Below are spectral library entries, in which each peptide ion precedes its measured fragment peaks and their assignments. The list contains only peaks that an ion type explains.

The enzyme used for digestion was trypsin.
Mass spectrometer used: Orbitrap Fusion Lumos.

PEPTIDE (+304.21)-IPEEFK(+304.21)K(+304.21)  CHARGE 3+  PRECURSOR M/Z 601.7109
305.214: 37 (intact tag)
390.303: 42 (a1)
418.298: 91 (b1)
451.319: 45 (y1)
515.847: 5 (y3²⁺)
580.370: 7 (y4²⁺)
693.417: 100 (y6²⁺)
773.436: 4 (b4)
935.515: 7 (int(PEEFK(+304.21)))
1385.827: 17 (y6)
How sure: 0.90

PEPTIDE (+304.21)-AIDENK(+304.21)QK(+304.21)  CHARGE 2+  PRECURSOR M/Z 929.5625
305.214: 37 (intact tag)
376.252: 100 (b1)
451.319: 64 (y1)
604.364: 72 (b3)
920.563: 55 (p-H2O²⁺)
921.051: 73 (p-NH3²⁺)
1254.765: 89 (y5)
1279.756: 49 (b6)
1369.790: 51 (y6)
1407.812: 63 (b7)
How sure: 0.99